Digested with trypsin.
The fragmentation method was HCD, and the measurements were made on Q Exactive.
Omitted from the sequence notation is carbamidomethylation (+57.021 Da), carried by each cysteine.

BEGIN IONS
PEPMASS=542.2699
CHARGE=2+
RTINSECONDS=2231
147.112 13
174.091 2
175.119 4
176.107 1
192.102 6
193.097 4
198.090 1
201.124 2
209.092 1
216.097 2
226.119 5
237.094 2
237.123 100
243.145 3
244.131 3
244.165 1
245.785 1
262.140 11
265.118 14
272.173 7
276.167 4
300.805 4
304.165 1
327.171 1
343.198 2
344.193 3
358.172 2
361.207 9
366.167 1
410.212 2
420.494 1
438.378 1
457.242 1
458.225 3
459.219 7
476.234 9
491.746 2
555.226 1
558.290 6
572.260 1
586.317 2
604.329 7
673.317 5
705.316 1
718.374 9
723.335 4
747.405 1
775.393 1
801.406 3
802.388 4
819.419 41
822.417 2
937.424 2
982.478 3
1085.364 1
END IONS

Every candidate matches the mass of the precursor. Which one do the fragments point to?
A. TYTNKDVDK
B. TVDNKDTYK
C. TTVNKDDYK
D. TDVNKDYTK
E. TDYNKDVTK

Final answer: A, TYTNKDVDK. Matches (b and y ions) = 14 for A, 7 for B, 4 for C, 6 for D and 4 for E.

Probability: 0.99
Fragment assignments:
* 147.112 = y1
* 216.097 = int(TN)
* 237.123 = a2
* 243.145 = int(NK)
* 244.131 = y2-H2O
* 262.140 = y2
* 265.118 = b2
* 343.198 = y3-H2O
* 344.193 = int(TNK)
* 358.172 = int(NKD)
* 361.207 = y3
* 366.167 = b3
* 410.212 = y7²⁺
* 457.242 = int(NKDV)
* 458.225 = y4-H2O
* 459.219 = int(TNKD)
* 476.234 = y4
* 491.746 = y8²⁺
* 586.317 = y5-H2O
* 604.329 = y5
* 705.316 = b6-H2O
* 718.374 = y6
* 723.335 = b6
* 801.406 = y7-H2O
* 802.388 = y7-NH3
* 819.419 = y7
* 937.424 = b8
* 982.478 = y8